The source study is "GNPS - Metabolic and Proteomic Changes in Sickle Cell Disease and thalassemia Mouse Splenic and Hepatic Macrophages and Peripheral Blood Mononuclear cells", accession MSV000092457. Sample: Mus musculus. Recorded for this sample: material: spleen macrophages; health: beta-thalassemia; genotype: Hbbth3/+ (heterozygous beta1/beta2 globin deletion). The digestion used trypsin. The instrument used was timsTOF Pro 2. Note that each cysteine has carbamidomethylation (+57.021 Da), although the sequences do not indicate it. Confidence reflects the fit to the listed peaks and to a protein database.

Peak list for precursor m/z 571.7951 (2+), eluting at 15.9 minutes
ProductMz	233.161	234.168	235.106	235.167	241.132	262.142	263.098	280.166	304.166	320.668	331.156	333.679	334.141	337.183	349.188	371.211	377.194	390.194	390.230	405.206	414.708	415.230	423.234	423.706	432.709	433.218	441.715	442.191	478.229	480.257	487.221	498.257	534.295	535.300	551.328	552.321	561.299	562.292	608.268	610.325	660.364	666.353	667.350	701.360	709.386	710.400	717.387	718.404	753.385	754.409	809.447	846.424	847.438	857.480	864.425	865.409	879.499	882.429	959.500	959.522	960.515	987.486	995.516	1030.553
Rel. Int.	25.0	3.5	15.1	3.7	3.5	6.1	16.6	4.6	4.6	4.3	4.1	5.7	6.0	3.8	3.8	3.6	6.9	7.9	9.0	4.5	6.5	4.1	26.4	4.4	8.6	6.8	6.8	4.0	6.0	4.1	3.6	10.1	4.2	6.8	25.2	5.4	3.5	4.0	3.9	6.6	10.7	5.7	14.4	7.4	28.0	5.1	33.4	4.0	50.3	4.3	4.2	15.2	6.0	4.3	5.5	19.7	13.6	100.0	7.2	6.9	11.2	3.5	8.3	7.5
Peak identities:
233.16  a2
333.68  y5^2
377.19  y6^2
390.19  b3
423.23  y3
432.71  y7-H2O^2
441.72  y7^2
478.23  int. SDKF
498.26  y8^2
534.30  y4-NH3
551.33  y4
666.35  y5
753.39  y6
864.43  y7-H2O
865.41  y7-NH3
882.43  y7
995.52  y8
Best hit: FIESDKFTR
Reliability: firm
Molecular formula: C52H79N13O16; Monoisotopic mass: 1141.5768 Da; Precursor mass error: -1.0 ppm; Explained intensity: 48%; Organism: Mus musculus; Precursor neutral mass: 1141.576 Da; Order not shown by the fragments: F7-R9